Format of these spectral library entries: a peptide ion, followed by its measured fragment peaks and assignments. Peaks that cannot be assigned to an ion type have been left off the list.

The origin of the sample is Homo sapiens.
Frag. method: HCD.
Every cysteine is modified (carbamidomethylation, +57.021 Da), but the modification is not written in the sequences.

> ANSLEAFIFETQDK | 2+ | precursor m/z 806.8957
- 120.081 10 Imm-F
- 129.103 15 y1-H2O
- 169.061 13 b2-NH3
- 173.128 17 int. SL-CO
- 186.087 45 b2
- 201.123 18 int. SL
- 203.103 10 int. ET-CO
- 213.087 14 int. ET-H2O
- 215.139 10 int. LE-CO
- 230.114 9 int. TQ
- 231.097 20 int. ET
- 243.134 22 int. LE
- 255.109 56 b3-H2O
- 262.140 14 y2
- 273.119 44 b3
- 368.193 16 b4-H2O
- 373.176 14 y3-NH3
- 390.199 17 y3
- 473.232 9 y4-H2O
- 491.246 49 y4
- 620.288 34 y5
- 716.324 9 b7-NH3
- 767.354 100 y6
- 880.440 64 y7
- 1027.508 81 y8
- 1098.547 83 y9
- 1209.582 13 y10-H2O
- 1227.588 75 y10
- 1340.673 14 y11
- 1427.707 21 y12
Confidence in the match: firm

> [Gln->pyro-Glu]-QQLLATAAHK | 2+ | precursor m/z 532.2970
- 101.071 17 Imm-Q
- 110.071 84 Imm-H
- 129.102 80 y1-H2O
- 130.086 27 y1-NH3
- 147.112 46 y1
- 199.180 20 int. LL-CO
- 209.103 6 int. AH
- 212.102 16 a2
- 227.174 6 int. LL
- 240.097 84 b2
- 266.160 20 y2-H2O
- 284.171 33 y2
- 325.186 33 a3
- 353.181 100 b3
- 355.206 11 y3
- 426.241 17 y4
- 466.262 13 b4
- 527.292 44 y5
- 580.314 20 y6-H2O
- 598.329 97 y6
- 711.410 35 y7
Confidence in the match: firm